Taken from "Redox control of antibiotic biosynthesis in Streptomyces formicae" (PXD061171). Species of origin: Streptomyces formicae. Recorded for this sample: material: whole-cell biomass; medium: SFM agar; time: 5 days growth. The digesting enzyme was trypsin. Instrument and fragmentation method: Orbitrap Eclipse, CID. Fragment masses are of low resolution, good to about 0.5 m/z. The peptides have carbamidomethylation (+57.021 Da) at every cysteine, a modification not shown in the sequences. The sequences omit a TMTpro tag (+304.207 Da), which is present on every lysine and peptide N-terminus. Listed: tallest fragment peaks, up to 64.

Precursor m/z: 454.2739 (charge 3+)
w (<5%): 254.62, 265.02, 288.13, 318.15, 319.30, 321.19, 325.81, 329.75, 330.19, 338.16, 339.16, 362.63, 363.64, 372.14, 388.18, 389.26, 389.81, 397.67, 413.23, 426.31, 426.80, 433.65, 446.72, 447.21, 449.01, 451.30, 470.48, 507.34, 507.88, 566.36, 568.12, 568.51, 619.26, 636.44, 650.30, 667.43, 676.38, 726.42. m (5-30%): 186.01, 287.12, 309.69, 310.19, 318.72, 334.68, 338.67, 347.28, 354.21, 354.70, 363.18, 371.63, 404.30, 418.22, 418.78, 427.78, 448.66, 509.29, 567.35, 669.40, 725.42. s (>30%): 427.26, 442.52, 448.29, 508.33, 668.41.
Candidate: VYTGQGK
Certainty: 0.99
Formula: C49[13C]14H103N11[15N]4O17; Mass error: -0.6 ppm; Explained intensity: 63%; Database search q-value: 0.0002; Source protein: Amine oxidase (KY5_6313, A0A291QHY4); Organism: Streptomyces formicae; Observed mass: 1359.800 Da; Order not fixed by the main ion series: none
Fragment assignments: 451.30 [y1]; 508.33 [y2]; 636.44 [y3]; 318.72 [y3 2+]; 347.28 [y4 2+]; 397.67 [y5 2+]; 404.30 [b1]; 567.35 [b2]; 668.41 [b3]; 725.42 [b4]; 363.18 [b4 2+]; 427.26 [b5 2+]; 354.21 [b4-H2O 2+]; 418.22 [b5-H2O 2+]; 448.29 [precursor-H2O 3+]; 509.29 [y2 isotope]; 669.40 [b3 isotope]; 726.42 [b4 isotope]